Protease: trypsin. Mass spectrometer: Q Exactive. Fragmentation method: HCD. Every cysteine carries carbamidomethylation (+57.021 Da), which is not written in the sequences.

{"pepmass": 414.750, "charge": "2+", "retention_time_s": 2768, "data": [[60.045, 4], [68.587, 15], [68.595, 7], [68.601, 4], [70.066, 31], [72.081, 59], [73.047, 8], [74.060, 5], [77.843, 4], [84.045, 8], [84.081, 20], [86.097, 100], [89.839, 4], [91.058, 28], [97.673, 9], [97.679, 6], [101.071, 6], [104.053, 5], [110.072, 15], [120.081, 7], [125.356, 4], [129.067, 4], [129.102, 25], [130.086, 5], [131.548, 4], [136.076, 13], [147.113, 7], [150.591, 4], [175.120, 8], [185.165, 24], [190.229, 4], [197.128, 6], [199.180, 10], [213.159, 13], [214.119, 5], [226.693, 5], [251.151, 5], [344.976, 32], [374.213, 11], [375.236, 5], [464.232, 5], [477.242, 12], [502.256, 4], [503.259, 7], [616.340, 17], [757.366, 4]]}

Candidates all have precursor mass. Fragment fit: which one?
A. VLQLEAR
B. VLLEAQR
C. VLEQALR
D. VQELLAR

It is B, VLLEAQR. The b and y ion matches total 3 for A, 5 for B, 3 for C and 1 for D.

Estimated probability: 90%
Interpreted peaks: imm(V) (72.081), imm(E-H2O) (84.045), imm(L/I) (86.097), imm(Q) (101.071), y1 (175.120), a2 (185.165), b2 (213.159), y3 (374.213), y4 (503.259), y5 (616.340)